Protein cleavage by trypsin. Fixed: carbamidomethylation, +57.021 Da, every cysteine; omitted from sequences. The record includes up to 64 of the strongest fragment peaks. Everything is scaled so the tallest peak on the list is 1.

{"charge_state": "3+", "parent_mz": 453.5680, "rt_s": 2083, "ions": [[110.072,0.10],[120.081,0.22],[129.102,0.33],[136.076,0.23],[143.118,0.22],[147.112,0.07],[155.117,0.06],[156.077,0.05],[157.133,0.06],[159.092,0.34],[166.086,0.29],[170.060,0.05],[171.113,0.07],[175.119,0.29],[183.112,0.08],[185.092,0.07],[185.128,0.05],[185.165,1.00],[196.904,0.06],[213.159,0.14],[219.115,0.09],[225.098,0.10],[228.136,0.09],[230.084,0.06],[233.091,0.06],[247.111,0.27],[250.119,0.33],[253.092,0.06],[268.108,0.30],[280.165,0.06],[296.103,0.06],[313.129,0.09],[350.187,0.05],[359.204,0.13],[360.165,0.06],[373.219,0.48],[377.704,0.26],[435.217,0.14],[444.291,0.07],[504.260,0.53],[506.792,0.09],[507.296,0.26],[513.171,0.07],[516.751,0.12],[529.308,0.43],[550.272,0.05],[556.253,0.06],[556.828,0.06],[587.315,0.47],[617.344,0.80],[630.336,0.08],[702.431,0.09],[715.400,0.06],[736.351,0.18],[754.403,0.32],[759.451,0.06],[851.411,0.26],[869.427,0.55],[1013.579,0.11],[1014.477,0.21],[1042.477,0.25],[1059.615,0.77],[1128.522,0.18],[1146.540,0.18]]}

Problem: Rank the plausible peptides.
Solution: VINYN(deam)HLMPTR
Confidence: 99%

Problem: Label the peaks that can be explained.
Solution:
175.119 y1
373.219 y3
504.260 y4
617.344 y5
754.403 y6
377.704 y6(2+)
869.427 y7
435.217 y7(2+)
516.751 y8(2+)
1146.540 y9
213.159 b2
851.411 y7-18
1014.477 y8-18
1128.522 y9-18
185.165 a2
225.098 internal-N(deam)H-28
228.136 internal-IN
253.092 internal-N(deam)H
110.072 imm H
136.076 imm Y

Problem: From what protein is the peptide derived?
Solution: 60S ribosomal protein L27 (SMACR_02509, A0A8S8ZN93), residues 73 to 83.

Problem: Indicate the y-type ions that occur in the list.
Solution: y1, y3, y4, y5, y6, y7, y8 and y9.

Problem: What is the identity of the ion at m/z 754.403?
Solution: Peak at m/z 754.403, assigned y6: the last 6 residues (HLMPTR), charge 1+.